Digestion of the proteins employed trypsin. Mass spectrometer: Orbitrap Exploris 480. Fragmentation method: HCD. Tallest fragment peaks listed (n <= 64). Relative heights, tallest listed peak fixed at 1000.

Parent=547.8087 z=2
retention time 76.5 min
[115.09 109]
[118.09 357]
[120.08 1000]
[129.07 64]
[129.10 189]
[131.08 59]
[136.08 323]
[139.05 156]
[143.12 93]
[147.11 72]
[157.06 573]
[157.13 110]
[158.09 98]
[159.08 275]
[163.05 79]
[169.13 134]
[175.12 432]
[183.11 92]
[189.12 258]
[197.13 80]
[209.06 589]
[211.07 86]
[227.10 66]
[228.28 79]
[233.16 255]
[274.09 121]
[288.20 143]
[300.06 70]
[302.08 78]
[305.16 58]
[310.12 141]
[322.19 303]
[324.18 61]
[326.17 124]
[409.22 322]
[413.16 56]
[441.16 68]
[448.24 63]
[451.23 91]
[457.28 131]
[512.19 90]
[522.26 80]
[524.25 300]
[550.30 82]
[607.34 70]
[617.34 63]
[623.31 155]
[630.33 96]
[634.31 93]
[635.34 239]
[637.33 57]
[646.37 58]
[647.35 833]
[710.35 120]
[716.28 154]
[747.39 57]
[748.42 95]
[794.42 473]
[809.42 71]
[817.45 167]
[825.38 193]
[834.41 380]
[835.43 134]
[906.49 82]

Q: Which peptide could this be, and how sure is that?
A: KYTELISAAV
Estimated confidence: 0.99

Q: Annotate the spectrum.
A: 118.09 (y1) | 189.12 (y2) | 522.26 (b4) | 635.34 (b5) | 748.42 (b6) | 906.49 (b8) | 617.34 (b5-H2O) | 817.45 (b7-H2O) | 409.22 (b7-H2O++) | 607.34 (a5) | 136.08 (imm. Y)

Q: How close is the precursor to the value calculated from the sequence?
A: The calculated m/z is 547.8082, so the error is +0.8 ppm.

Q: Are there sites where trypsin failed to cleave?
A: Yes; the enzyme missed 1, after K1.

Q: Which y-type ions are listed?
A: y1 and y2.

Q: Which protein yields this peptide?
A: Oligomycin sensitivity conferral protein (733114, Q1HPX3), residues 200 to 209.